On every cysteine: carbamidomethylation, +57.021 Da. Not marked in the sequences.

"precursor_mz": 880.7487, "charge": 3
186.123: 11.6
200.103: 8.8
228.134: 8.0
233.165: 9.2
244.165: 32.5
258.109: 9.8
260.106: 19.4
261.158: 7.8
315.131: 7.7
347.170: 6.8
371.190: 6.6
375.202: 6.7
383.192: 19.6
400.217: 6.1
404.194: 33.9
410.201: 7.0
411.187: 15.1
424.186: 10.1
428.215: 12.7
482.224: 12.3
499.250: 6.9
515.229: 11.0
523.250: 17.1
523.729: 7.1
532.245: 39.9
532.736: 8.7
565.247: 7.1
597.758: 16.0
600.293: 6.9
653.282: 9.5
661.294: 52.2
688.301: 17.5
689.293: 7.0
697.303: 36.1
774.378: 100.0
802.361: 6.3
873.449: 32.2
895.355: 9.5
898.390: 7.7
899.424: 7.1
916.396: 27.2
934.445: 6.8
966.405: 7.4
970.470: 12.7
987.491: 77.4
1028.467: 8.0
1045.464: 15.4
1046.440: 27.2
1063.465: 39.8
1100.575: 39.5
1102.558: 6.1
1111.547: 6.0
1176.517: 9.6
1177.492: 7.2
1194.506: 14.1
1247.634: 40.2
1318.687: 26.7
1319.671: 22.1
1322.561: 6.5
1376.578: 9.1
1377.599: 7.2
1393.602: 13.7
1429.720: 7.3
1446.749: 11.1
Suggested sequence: QEGIATSDNFMQAFLNVLEQCPK
Reliability: very high
Calculated mass: 2639.2360 Da
Bonds covered: 18 of 22
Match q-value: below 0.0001
Order not fixed by the main ion series: Q1-E2, S7-D8, E19-Q20, P22-K23
What each peak is:
200.103	internal-QA
228.134	internal-LN
233.165	internal-FL-CO
244.165	y2
258.109	b2
260.106	internal-MQ
261.158	internal-FL
315.131	b3
347.170	internal-QAF
371.190	internal-LEQ
375.202	internal-FLN
400.217	a4
404.194	y3
410.201	b4-H2O
411.187	b4-NH3
428.215	b4
482.224	b5-NH3
499.250	b5
515.229	y4-NH3
600.293	b6
661.294	y5
774.378	y6
802.361	b8
873.449	y7
898.390	b9-H2O
916.396	b9
970.470	y8-NH3
987.491	y8
1045.464	b10-H2O
1046.440	b10-NH3
1063.465	b10
1100.575	y9
1177.492	b11-NH3
1194.506	b11
1247.634	y10
1318.687	y11
1322.561	b12
1376.578	b13-NH3
1393.602	b13
1429.720	y12-NH3
1446.749	y12

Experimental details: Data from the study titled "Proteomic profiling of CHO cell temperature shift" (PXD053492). In terms of species, the sample is from Cricetulus griseus. Experimental condition: strain: CHO-K1 (monoclonal antibody producing); material: cells; medium: SFM-II; treatment: temperature shift to 31 °C. The proteins underwent trypsin digestion. Recorded with HCD fragmentation (instrument: Orbitrap Eclipse).